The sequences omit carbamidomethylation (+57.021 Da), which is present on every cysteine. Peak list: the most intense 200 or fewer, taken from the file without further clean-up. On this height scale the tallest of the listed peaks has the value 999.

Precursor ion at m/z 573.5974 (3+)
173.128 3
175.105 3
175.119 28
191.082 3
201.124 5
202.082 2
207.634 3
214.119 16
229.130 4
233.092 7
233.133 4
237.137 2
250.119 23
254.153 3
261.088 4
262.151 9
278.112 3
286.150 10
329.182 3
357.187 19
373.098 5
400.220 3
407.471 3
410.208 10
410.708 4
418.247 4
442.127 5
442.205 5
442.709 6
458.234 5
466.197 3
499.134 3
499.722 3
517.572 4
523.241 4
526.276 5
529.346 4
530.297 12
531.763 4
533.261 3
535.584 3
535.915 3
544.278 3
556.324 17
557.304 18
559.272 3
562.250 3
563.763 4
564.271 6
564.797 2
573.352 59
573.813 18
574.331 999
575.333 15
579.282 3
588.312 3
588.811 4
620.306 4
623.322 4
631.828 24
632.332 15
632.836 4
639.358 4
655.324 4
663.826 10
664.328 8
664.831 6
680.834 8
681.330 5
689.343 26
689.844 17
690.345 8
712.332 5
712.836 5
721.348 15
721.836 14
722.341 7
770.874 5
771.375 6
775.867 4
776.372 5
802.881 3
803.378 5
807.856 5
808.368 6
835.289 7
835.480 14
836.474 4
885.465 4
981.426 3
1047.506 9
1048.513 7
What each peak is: y1 = 175.119; y6^2 = 442.205; y7^2 = 499.722; y8^2 = 563.763; y9^2 = 620.306; y10^2 = 663.826; y12^2 = 802.881; y12^3 = 535.584; b2 = 278.112; b6 = 721.348; y6-CH4SO^2 = 410.208; y7-NH3 = 981.426; y8-CH4SO^2 = 531.763; y9-CH4SO^2 = 588.312; y10-CH4SO^2 = 631.828; y10-NH3^2 = 655.324; y11-H2O^2 = 712.332; y12-CH4SO^2 = 770.874; b2-NH3 = 261.088; a2 = 250.119; y6-CH4SO^2+i = 410.708; y12^3+i = 535.915; y9-CH4SO^2+i = 588.811; y10-CH4SO^2+i = 632.332; y10-CH4SO^2+2i = 632.836; y10^2+i = 664.328; y10^2+2i = 664.831; y11-H2O^2+i = 712.836; y12-CH4SO^2+i = 771.375; y12^2+i = 803.378
First choice: NYDSLKDFEEM[Oxidation]RR
Reliability: 99%
Calculated mass: 1717.7730 Da; Mass error: -1.5 ppm; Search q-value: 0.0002

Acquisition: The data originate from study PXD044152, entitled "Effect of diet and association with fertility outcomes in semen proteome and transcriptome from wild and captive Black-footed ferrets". Sample: Mustela nigripes. Experimental condition: material: semen (pooled by diet group); method: C18 nanoLC 60 min, Orbitrap Exploris 480, data-dependent acquisition. Protease used: trypsin.